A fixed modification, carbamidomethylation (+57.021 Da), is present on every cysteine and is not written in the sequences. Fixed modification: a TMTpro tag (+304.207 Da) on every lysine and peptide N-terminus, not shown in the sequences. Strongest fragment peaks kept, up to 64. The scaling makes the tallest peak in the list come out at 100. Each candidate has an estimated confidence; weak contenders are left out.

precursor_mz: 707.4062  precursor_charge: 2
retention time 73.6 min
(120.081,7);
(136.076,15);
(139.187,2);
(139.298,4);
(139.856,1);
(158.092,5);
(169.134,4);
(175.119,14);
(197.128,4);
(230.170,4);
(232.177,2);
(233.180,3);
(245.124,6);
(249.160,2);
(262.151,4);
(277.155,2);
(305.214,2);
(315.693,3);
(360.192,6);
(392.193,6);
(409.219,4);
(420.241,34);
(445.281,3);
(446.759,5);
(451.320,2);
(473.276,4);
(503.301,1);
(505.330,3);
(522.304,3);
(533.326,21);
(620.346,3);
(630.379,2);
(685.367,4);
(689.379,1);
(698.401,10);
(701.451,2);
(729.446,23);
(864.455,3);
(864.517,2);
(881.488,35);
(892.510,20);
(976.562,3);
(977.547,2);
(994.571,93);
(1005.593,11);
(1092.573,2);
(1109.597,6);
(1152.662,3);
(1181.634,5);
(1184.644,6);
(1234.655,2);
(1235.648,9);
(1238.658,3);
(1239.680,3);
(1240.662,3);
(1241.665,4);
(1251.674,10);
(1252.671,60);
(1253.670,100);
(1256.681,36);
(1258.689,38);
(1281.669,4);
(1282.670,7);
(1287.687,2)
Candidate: DIPVYLFSR, near certain, 99%
Precursor mass error: -0.7 ppm | Intensity explained: 52% | Cleavages seen: 8 of 8 | From protein: Glucose 1,6-bisphosphate synthase (Pgm2l1, Q8CAA7) | Residues: 142-150 | Taxon: Mus musculus | Neutral mass: 1412.798 Da | Order not shown by the fragments: none
Peak labels: 175.12 is y1 | 262.15 is y2 | 409.22 is y3 | 522.30 is y4 | 685.37 is y5 | 881.49 is y7 | 994.57 is y8 | 420.24 is b1 | 533.33 is b2 | 630.38 is b3 | 729.45 is b4 | 892.51 is b5 | 1005.59 is b6 | 1152.66 is b7 | 158.09 is y1-NH3 | 245.12 is y2-NH3 | 392.19 is y3-NH3 | 864.46 is y7-NH3 | 976.56 is y8-H2O | 977.55 is y8-NH3 | 505.33 is a2 | 701.45 is a4 | 864.52 is a5 | 698.40 is p-H2O 2+ | 169.13 is int PV-CO | 197.13 is int PV | 249.16 is int YL-CO | 277.16 is int YL | 360.19 is int PVY | 473.28 is int IPVY | 620.35 is int PVYLF | 120.08 is imm(F) | 136.08 is imm(Y) | 305.21 is whole tag

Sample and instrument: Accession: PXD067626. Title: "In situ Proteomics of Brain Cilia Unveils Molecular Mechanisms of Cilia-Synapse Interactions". Taxon: Mus musculus. Conditions of this sample: extract: streptavidin-enriched biotinylated proteins; fraction: fraction 9. Protease: trypsin. Fragmentation was done with HCD.